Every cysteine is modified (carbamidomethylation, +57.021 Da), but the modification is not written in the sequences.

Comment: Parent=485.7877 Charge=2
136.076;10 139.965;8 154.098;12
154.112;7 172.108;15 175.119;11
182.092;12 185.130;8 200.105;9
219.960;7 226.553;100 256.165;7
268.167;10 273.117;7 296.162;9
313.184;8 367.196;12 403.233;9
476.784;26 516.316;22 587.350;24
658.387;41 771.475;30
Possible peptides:
1) QALAALIDR, probability 50%
2) QAIAALIDR, probability 50%
Labelled peaks (best match):
- y1, 175.119
- y3, 403.233
- y4, 516.316
- y5, 587.350
- y6, 658.387
- y7, 771.475
- b2, 200.105
- b3, 313.184
- y2-NH3, 273.117
- b2-H2O, 182.092
- b3-NH3, 296.162
- b4-NH3, 367.196
- a2, 172.108
- precursor-H2O²⁺, 476.784
- int AL, 185.130
- int ALA, 256.165

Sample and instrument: Recorded for this sample: organism: Fervidobacterium sp; strain: DSM 21710; genome: CP126500. For digestion, trypsin was used. Acquisition was done on Orbitrap Exploris 480.